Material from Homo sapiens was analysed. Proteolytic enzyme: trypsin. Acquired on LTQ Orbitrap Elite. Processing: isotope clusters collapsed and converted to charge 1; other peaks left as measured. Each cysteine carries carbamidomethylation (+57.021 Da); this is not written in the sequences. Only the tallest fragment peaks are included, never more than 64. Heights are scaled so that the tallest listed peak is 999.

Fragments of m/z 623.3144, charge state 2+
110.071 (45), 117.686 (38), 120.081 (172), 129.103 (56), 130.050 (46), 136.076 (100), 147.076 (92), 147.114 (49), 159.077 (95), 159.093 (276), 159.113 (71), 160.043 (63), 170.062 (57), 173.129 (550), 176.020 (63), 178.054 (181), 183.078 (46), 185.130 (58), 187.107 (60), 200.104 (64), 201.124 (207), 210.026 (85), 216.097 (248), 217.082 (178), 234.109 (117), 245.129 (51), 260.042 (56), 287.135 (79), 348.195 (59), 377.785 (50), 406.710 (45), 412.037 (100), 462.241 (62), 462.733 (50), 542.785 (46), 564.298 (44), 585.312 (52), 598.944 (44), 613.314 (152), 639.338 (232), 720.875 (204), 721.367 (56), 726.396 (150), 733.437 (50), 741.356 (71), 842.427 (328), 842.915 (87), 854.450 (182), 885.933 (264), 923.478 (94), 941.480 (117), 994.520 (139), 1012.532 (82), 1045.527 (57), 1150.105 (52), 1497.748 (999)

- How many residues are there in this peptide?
  Peptide length = 11 residues.

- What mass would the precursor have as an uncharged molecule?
  From (m/z − 1.00728) × 2 we get 1244.614 Da.

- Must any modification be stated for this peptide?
  No, none to report.

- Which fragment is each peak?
  234.109 -> y2, 1045.527 -> y9, 201.124 -> b2, 348.195 -> b3, 613.314 -> b5, 726.396 -> b6, 854.450 -> b7, 941.480 -> b8, 1012.532 -> b9, 216.097 -> y2-H2O, 217.082 -> y2-NH3, 287.135 -> y3-H2O, 923.478 -> b8-H2O, 462.241 -> b8-H2O(2+), 462.733 -> b8-NH3(2+), 994.520 -> b9-H2O, 173.129 -> a2, 585.312 -> a5, 110.071 -> imm H, 120.081 -> imm F

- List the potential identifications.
  1. SIFQHIQSAQS [0.99]

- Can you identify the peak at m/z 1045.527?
  m/z 1045.527 is y9: the last 9 residues (FQHIQSAQS), charge 1+.

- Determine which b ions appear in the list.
  b2, b3, b5, b6, b7, b8 and b9.

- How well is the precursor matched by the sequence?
  The theoretical value, m/z 623.3148, yields a relative error of -0.6 ppm.

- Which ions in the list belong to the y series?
  y2 and y9.